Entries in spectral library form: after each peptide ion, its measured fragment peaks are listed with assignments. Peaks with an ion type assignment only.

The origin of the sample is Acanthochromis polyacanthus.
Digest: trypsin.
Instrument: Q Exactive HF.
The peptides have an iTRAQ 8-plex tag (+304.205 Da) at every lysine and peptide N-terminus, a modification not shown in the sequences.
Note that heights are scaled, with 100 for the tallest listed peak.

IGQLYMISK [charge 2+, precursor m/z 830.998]
* (305.210;63) intact tag
* (390.300;14) a1
* (418.294;74) b1
* (451.316;100) y1
* (475.317;16) b2
* (538.348;39) y2
* (603.377;34) b3
* (716.462;25) b4
* (879.523;24) b5
* (1010.568;24) b6
* (1243.705;17) y8
Chance of being right: 99%

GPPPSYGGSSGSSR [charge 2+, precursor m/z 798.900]
* (175.119;8) y1
* (305.210;7) intact tag
* (362.231;100) b1
* (459.284;7) b2
* (569.760;7) y12²⁺
* (618.284;6) y13²⁺
* (694.304;10) y8
* (857.369;6) y9
* (944.402;4) y10
* (1041.457;17) y11
* (1121.490;4) y12-NH3
* (1138.510;24) y12
* (1218.541;4) y13-NH3
* (1235.564;43) y13
Chance of being right: 99%

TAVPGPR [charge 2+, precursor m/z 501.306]
* (112.087;13) immonium R-NH3
* (175.119;45) y1
* (255.145;49) y2-NH3
* (312.167;12) y3-NH3
* (406.256;21) b1
* (409.220;100) y4-NH3
* (426.246;85) y4
* (477.296;42) b2
* (525.317;11) y5
* (576.363;47) b3
* (596.352;48) y6
Chance of being right: 95%